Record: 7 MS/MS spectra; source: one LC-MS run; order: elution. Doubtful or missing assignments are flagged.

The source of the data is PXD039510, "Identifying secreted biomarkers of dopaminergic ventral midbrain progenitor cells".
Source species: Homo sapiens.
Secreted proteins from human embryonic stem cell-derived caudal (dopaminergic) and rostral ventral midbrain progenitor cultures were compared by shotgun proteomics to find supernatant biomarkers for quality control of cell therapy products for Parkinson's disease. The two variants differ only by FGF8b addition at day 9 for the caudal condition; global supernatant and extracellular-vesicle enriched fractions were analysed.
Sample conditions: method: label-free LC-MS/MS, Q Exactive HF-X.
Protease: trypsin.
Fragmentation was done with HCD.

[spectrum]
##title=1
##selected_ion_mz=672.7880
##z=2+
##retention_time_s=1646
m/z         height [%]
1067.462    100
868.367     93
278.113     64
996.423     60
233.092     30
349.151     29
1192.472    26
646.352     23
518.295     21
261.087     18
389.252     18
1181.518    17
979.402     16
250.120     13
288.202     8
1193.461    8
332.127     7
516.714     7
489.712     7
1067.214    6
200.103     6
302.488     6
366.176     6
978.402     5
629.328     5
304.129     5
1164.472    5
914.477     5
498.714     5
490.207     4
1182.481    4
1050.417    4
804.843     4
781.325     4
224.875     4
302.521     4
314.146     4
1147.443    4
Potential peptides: {"YNAQC(cys)QETIR": "probable, 90%"}
Fragment matches: 288.202 = y2, 389.252 = y3, 518.295 = y4, 646.352 = y5, 868.367 = y6, 996.423 = y7, 498.714 = y7++, 1067.462 = y8, 278.113 = b2, 349.151 = b3, 629.328 = y5-NH3, 979.402 = y7-NH3, 489.712 = y7-H2O++, 490.207 = y7-NH3++, 1164.472 = y9-NH3, 261.087 = b2-NH3, 332.127 = b3-NH3, 250.120 = a2, 200.103 = int AQ, 314.146 = int NAQ

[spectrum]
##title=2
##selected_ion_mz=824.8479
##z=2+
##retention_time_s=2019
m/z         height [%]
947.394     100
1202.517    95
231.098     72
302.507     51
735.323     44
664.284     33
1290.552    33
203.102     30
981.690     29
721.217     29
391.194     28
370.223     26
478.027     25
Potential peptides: {"TEESPSAPDAPTC(cys)PK": "unlikely, 35%"}
Fragment matches: 664.284 = y5, 735.323 = y6, 947.394 = y8, 1202.517 = y11, 231.098 = b2, 203.102 = a2

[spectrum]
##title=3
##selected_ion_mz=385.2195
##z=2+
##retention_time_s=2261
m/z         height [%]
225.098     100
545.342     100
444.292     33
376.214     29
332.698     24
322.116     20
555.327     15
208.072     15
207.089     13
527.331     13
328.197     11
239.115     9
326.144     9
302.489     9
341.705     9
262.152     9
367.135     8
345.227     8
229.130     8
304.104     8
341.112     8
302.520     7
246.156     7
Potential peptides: {"SHTVVAR": "confident, 99%"}
Fragment matches: 246.156 = y2, 345.227 = y3, 444.292 = y4, 545.342 = y5, 341.705 = y6++, 225.098 = b2, 326.144 = b3, 229.130 = y2-NH3, 328.197 = y3-NH3, 527.331 = y5-H2O, 332.698 = y6-H2O++, 207.089 = b2-H2O, 376.214 = prec-H2O++, 239.115 = int HT

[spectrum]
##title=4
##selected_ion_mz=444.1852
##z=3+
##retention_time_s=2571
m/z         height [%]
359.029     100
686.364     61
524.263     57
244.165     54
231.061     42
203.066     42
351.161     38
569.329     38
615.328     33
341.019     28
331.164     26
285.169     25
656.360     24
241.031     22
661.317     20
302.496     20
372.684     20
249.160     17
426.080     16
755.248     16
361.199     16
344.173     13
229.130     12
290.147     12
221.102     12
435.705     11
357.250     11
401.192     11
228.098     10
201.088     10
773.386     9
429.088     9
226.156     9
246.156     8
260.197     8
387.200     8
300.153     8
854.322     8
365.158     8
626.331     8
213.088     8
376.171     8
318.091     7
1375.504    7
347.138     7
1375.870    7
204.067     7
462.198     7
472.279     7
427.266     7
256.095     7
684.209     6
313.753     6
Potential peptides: {"YLAEVAC(cys)GDDR": "possible, 40%"}
Fragment matches: 290.147 = y2, 462.198 = y4, 684.209 = y5, 755.248 = y6, 854.322 = y7, 249.160 = a2

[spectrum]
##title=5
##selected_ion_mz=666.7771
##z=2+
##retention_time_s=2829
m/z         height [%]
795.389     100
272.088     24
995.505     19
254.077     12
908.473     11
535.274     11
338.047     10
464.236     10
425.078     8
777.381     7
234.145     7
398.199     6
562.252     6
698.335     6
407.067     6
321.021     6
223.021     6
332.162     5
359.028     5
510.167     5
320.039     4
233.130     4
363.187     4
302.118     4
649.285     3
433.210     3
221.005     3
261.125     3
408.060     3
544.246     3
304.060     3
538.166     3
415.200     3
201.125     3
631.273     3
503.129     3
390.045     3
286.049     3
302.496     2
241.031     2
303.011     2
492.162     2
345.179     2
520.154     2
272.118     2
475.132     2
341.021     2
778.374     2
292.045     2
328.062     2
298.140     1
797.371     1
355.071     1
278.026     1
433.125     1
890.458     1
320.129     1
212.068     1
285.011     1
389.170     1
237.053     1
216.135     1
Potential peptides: {"DC(cys)SLPYATESK": "probable, 90%"}
Fragment matches: 234.145 = y2, 363.187 = y3, 464.236 = y4, 535.274 = y5, 698.335 = y6, 795.389 = y7, 398.199 = y7++, 908.473 = y8, 995.505 = y9, 338.047 = b2, 425.078 = b3, 538.166 = b4, 216.135 = y2-H2O, 345.179 = y3-H2O, 777.381 = y7-H2O, 890.458 = y8-H2O, 320.039 = b2-H2O, 407.067 = b3-H2O, 520.154 = b4-H2O, 510.167 = a4, 201.125 = int SL, 233.130 = int PY-CO, 261.125 = int PY, 332.162 = int PYA, 433.210 = int PYAT, 562.252 = int PYATE, 649.285 = int PYATES

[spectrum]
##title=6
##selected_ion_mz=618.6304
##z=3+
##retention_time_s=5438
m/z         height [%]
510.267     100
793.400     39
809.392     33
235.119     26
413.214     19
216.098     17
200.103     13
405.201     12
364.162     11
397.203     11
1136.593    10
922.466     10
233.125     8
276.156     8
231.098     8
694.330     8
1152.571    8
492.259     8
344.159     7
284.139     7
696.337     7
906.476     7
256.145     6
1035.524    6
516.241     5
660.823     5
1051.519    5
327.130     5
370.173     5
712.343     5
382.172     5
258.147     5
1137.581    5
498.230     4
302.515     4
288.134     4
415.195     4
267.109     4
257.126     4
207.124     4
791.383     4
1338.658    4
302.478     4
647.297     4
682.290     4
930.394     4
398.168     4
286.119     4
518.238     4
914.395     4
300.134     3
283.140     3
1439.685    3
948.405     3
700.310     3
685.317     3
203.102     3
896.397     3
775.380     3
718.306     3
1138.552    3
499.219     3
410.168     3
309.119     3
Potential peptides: {"SGAQATWTELPW(ox)PHEK": "possible, 40%", "SGAQATW(ox)TELPWPHEK": "unlikely, 25%", "SGAQATWTELP(ox)WPHEK": "unlikely, 5%"}
Fragment matches (best match): 276.156 = y2, 413.214 = y3, 510.267 = y4, 712.343 = y5, 809.392 = y6, 405.201 = y6++, 922.466 = y7, 1051.519 = y8, 1152.571 = y9, 1338.658 = y10, 1439.685 = y11, 216.098 = b3, 344.159 = b4, 415.195 = b5, 516.241 = b6, 258.147 = y2-H2O, 492.259 = y4-H2O, 694.330 = y5-H2O, 791.383 = y6-H2O, 660.823 = y10-H2O++, 327.130 = b4-NH3, 398.168 = b5-NH3, 498.230 = b6-H2O, 499.219 = b6-NH3, 914.395 = b9-H2O, 200.103 = int AQ, 203.102 = int TE-CO, 207.124 = int PH-CO, 231.098 = int TE, 235.119 = int PH, 257.126 = int GAQ, 267.109 = int HE, 288.134 = int TW, 300.134 = int PW(ox), 364.162 = int PHE

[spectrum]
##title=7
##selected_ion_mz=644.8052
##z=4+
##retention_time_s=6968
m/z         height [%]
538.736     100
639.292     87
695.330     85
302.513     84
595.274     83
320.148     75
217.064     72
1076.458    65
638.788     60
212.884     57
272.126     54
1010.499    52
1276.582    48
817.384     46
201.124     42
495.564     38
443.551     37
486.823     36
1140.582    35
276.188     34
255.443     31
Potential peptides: {"DGVADVSIEDSVISLSGDHC(cys)IIGR": "unlikely, 35%"}
Fragment matches: 817.384 = y6, 1076.458 = y9, 538.736 = y9++, 595.274 = y10++, 1276.582 = y11, 638.788 = y11++, 695.330 = y12++, 272.126 = b3, 201.124 = int SI, 639.292 = y11++ isotope